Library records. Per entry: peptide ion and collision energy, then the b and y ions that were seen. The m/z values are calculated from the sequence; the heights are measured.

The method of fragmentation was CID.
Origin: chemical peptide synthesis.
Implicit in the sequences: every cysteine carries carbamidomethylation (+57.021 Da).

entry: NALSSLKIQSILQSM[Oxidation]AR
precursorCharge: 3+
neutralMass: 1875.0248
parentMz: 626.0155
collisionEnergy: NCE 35
msms:
- [175.119, 1, "y1"]
- [186.087, 2, "b2"]
- [197.099, 1, "y3²⁺"]
- [246.156, 5, "y2"]
- [299.171, 14, "b3"]
- [304.645, 2, "y5²⁺"]
- [357.711, 1, "b7²⁺"]
- [361.187, 7, "y6²⁺"]
- [386.203, 4, "b4"]
- [393.191, 8, "y3"]
- [414.253, 1, "b8²⁺"]
- [417.729, 2, "y7²⁺"]
- [461.245, 4, "y8²⁺"]
- [473.235, 1, "b5"]
- [478.282, 3, "b9²⁺"]
- [480.223, 25, "y4"]
- [521.798, 4, "b10²⁺"]
- [525.274, 2, "y9²⁺"]
- [578.340, 26, "b11²⁺"]
- [581.816, 2, "y10²⁺"]
- [586.320, 5, "b6"]
- [608.282, 61, "y5"]
- [634.882, 10, "b12²⁺"]
- [645.864, 6, "y11²⁺"]
- [698.912, 18, "b13²⁺"]
- [702.406, 6, "y12²⁺"]
- [714.414, 2, "b7"]
- [721.366, 33, "y6"]
- [742.428, 13, "b14²⁺"]
- [745.922, 22, "y13²⁺"]
- [789.438, 100, "y14²⁺"]
- [815.945, 9, "b15²⁺"]
- [827.499, 5, "b8"]
- [834.450, 2, "y7"]
- [845.980, 62, "y15²⁺"]
- [851.464, 7, "b16²⁺"]
- [881.498, 2, "y16²⁺"]
- [921.482, 5, "y8"]
- [955.557, 5, "b9"]
- [1042.589, 4, "b10"]
- [1049.541, 1, "y9"]
- [1155.673, 7, "b11"]
- [1162.625, 1, "y10"]
- [1268.757, 1, "b12"]
- [1396.816, 1, "b13"]
- [1403.804, 1, "y12"]

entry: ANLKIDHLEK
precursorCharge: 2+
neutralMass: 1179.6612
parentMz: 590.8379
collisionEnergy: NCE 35
msms:
- [186.087, 13, "b2"]
- [276.155, 13, "y2"]
- [299.171, 15, "b3"]
- [321.166, 2, "y5²⁺"]
- [328.192, 1, "b6²⁺"]
- [389.239, 13, "y3"]
- [396.722, 4, "b7²⁺"]
- [427.266, 8, "b4"]
- [441.756, 11, "y7²⁺"]
- [453.264, 5, "b8²⁺"]
- [498.298, 52, "y8²⁺"]
- [517.785, 32, "b9²⁺"]
- [526.298, 100, "y4"]
- [540.350, 22, "b5"]
- [555.319, 14, "y9²⁺"]
- [641.325, 34, "y5"]
- [655.377, 61, "b6"]
- [754.409, 83, "y6"]
- [792.436, 22, "b7"]
- [882.504, 43, "y7"]
- [905.520, 34, "b8"]
- [995.588, 12, "y8"]
- [1034.563, 43, "b9"]

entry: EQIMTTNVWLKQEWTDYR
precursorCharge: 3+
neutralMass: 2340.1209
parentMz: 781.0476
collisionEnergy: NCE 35
msms:
- [227.108, 1, "y3²⁺"]
- [258.108, 3, "b2"]
- [338.182, 15, "y2"]
- [371.193, 3, "b3"]
- [435.193, 1, "y6²⁺"]
- [453.209, 3, "y3"]
- [499.222, 2, "y7²⁺"]
- [502.233, 1, "b4"]
- [554.257, 11, "y4"]
- [563.270, 24, "y8²⁺"]
- [603.281, 2, "b5"]
- [619.812, 6, "y9²⁺"]
- [672.853, 3, "b11²⁺"]
- [704.328, 4, "b6"]
- [712.852, 13, "y10²⁺"]
- [736.882, 6, "b12²⁺"]
- [740.336, 25, "y5"]
- [762.386, 6, "y11²⁺"]
- [801.403, 2, "b13²⁺"]
- [818.371, 1, "b7"]
- [819.407, 15, "y12²⁺"]
- [869.931, 38, "y13²⁺"]
- [894.443, 3, "b14²⁺"]
- [917.440, 1, "b8"]
- [920.455, 100, "y14²⁺"]
- [985.975, 84, "y15²⁺"]
- [997.437, 5, "y7"]
- [1002.480, 6, "b16²⁺"]
- [1042.517, 49, "y16²⁺"]
- [1084.012, 1, "b17²⁺"]
- [1103.519, 1, "b9"]
- [1106.546, 2, "y17²⁺"]
- [1125.532, 1, "y8"]
- [1216.603, 1, "b10"]
- [1238.616, 1, "y9"]
- [1344.698, 1, "b11"]
- [1472.757, 1, "b12"]
- [1523.764, 1, "y11"]
- [1601.799, 1, "b13"]

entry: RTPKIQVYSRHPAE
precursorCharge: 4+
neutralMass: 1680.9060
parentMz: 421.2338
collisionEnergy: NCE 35
msms:
- [148.060, 4, "y1"]
- [178.108, 1, "b3²⁺"]
- [199.467, 1, "b5³⁺"]
- [219.098, 1, "y2"]
- [227.108, 1, "y4²⁺"]
- [232.786, 1, "y6³⁺"]
- [242.154, 1, "b6³⁺"]
- [242.156, 1, "b4²⁺"]
- [258.156, 1, "b2"]
- [275.176, 1, "b7³⁺"]
- [287.140, 1, "y7³⁺"]
- [298.698, 1, "b5²⁺"]
- [305.159, 1, "y5²⁺"]
- [316.150, 1, "y3"]
- [320.163, 1, "y8³⁺"]
- [329.531, 1, "b8³⁺"]
- [355.209, 1, "b3"]
- [358.542, 1, "b9³⁺"]
- [362.727, 1, "b6²⁺"]
- [362.849, 1, "y9³⁺"]
- [412.261, 34, "b7²⁺"]
- [430.206, 1, "y7²⁺"]
- [443.242, 1, "y11³⁺"]
- [453.209, 1, "y4"]
- [456.262, 8, "b11³⁺"]
- [475.593, 1, "y12³⁺"]
- [479.741, 1, "y8²⁺"]
- [483.304, 1, "b4"]
- [488.613, 1, "b12³⁺"]
- [493.793, 1, "b8²⁺"]
- [512.292, 100, "b13³⁺"]
- [537.309, 1, "b9²⁺"]
- [543.770, 1, "y9²⁺"]
- [596.388, 1, "b5"]
- [600.312, 1, "y10²⁺"]
- [609.310, 1, "y5"]
- [615.359, 1, "b10²⁺"]
- [664.359, 1, "y11²⁺"]
- [683.889, 1, "b11²⁺"]
- [696.342, 1, "y6"]
- [763.410, 1, "y13²⁺"]
- [823.515, 1, "b7"]
- [859.406, 1, "y7"]
- [958.474, 1, "y8"]

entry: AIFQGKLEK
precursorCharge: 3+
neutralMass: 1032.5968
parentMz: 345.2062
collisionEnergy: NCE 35
msms:
- [138.581, 1, "y2²⁺"]
- [147.113, 1, "y1"]
- [185.128, 11, "b2"]
- [195.123, 1, "y3²⁺"]
- [259.171, 1, "y4²⁺"]
- [276.155, 1, "y2"]
- [287.682, 1, "y5²⁺"]
- [323.190, 1, "b6²⁺"]
- [332.197, 1, "b3"]
- [351.711, 1, "y6²⁺"]
- [389.239, 1, "y3"]
- [425.245, 100, "y7²⁺"]
- [444.253, 1, "b8²⁺"]
- [460.255, 1, "b4"]
- [481.787, 5, "y8²⁺"]
- [517.277, 1, "b5"]
- [517.334, 1, "y4"]
- [574.356, 1, "y5"]
- [645.372, 1, "b6"]
- [702.414, 1, "y6"]
- [758.456, 1, "b7"]

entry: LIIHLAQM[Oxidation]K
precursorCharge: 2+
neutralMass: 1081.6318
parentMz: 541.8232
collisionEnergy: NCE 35
msms:
- [227.175, 23, "b2"]
- [239.163, 1, "b4²⁺"]
- [247.126, 1, "y4²⁺"]
- [294.148, 5, "y2"]
- [331.223, 2, "b6²⁺"]
- [340.259, 14, "b3"]
- [372.197, 36, "y6²⁺"]
- [395.253, 2, "b7²⁺"]
- [422.207, 6, "y3"]
- [428.739, 100, "y7²⁺"]
- [468.770, 2, "b8²⁺"]
- [477.318, 20, "b4"]
- [485.281, 19, "y8²⁺"]
- [493.244, 39, "y4"]
- [590.402, 24, "b5"]
- [606.328, 47, "y5"]
- [661.440, 12, "b6"]
- [743.387, 60, "y6"]
- [789.498, 10, "b7"]
- [856.471, 40, "y7"]
- [936.534, 9, "b8"]
- [969.555, 1, "y8"]

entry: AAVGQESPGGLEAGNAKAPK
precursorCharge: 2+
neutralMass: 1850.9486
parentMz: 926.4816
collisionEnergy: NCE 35
msms:
- [299.171, 1, "b4"]
- [315.203, 8, "y3"]
- [427.230, 3, "b5"]
- [443.298, 5, "y4"]
- [514.335, 5, "y5"]
- [528.296, 1, "y11²⁺"]
- [556.273, 4, "b6"]
- [556.807, 1, "y12²⁺"]
- [605.333, 4, "y13²⁺"]
- [628.378, 2, "y6"]
- [643.305, 8, "b7"]
- [648.849, 5, "y14²⁺"]
- [685.399, 12, "y7"]
- [713.370, 2, "y15²⁺"]
- [740.357, 2, "b8"]
- [756.436, 23, "y8"]
- [769.384, 2, "b17²⁺"]
- [777.400, 4, "y16²⁺"]
- [797.379, 8, "b9"]
- [804.902, 3, "b18²⁺"]
- [805.910, 29, "y17²⁺"]
- [853.429, 2, "b19²⁺"]
- [854.400, 2, "b10"]
- [855.444, 27, "y18²⁺"]
- [885.479, 14, "y9"]
- [890.963, 2, "y19²⁺"]
- [967.484, 7, "b11"]
- [998.563, 5, "y10"]
- [1055.584, 6, "y11"]
- [1096.527, 10, "b12"]
- [1112.606, 11, "y12"]
- [1167.564, 4, "b13"]
- [1209.659, 100, "y13"]
- [1224.585, 1, "b14"]
- [1296.691, 44, "y14"]
- [1338.628, 1, "b15"]
- [1409.666, 5, "b16"]
- [1425.733, 11, "y15"]
- [1537.760, 8, "b17"]
- [1553.792, 1, "y16"]
- [1608.798, 17, "b18"]
- [1610.813, 5, "y17"]
- [1709.882, 1, "y18"]

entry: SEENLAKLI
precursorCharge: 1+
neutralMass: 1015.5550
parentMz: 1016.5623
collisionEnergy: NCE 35
msms:
- [346.124, 2, "b3"]
- [373.281, 6, "y3"]
- [444.318, 4, "y4"]
- [460.167, 1, "b4"]
- [557.402, 2, "y5"]
- [573.251, 13, "b5"]
- [644.289, 18, "b6"]
- [671.445, 3, "y6"]
- [772.384, 9, "b7"]
- [800.488, 4, "y7"]
- [885.468, 100, "b8"]
- [929.530, 1, "y8"]

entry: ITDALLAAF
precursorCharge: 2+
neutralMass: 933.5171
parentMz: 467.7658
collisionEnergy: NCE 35
msms:
- [166.086, 53, "y1"]
- [215.139, 2, "b2"]
- [237.123, 11, "y2"]
- [308.160, 37, "y3"]
- [330.166, 3, "b3"]
- [401.203, 9, "b4"]
- [421.245, 58, "y4"]
- [514.287, 55, "b5"]
- [534.329, 4, "y5"]
- [605.366, 1, "y6"]
- [627.371, 100, "b6"]
- [698.408, 14, "b7"]
- [720.393, 2, "y7"]
- [769.445, 88, "b8"]
- [821.440, 5, "y8"]